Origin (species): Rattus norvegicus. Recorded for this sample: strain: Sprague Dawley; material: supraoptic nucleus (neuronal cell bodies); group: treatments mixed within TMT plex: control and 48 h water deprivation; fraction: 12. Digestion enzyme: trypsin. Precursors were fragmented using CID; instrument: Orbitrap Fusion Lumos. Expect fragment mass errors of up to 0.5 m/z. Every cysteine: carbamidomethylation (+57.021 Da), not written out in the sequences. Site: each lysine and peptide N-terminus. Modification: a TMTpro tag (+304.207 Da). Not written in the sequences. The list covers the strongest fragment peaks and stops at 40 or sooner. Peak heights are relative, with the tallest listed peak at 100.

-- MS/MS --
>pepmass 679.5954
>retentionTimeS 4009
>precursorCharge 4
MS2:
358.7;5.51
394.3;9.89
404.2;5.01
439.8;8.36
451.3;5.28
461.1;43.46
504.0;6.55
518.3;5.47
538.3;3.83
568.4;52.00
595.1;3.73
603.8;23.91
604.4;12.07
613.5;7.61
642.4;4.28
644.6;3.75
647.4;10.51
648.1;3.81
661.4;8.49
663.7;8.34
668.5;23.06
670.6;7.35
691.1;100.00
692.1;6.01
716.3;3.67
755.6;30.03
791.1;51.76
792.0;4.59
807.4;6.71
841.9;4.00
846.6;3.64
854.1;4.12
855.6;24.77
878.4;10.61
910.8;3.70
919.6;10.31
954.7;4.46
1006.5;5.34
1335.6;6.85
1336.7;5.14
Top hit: AAAECAQEAEPPKSEESFR
Conf.: 0.99
PTMs: only the fixed ones | Formula: C103[13C]14H185N27[15N]4O40S | Calculated mass: 2714.3467 Da | Precursor error: +2.1 ppm | Bonds covered: 10 of 18 | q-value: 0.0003 | Protein's organism: Rattus norvegicus | Neutral mass: 2714.352 Da | Order not fixed by the main ion series: A1-A3, P12-E15, E16-R19
Peak labels:
* 538.3 = y4
* 642.4 = y8++
* 691.1 = y9++
* 461.1 = y9+++
* 755.6 = y10++
* 791.1 = y11++
* 855.6 = y12++
* 919.6 = y13++
* 518.3 = b3
* 647.4 = b4
* 807.4 = b5
* 404.2 = b5++
* 878.4 = b6
* 439.8 = b6++
* 1006.5 = b7
* 568.4 = b8++
* 603.8 = b9++
* 1335.6 = b10
* 668.5 = b10++
* 1336.7 = b10 isotope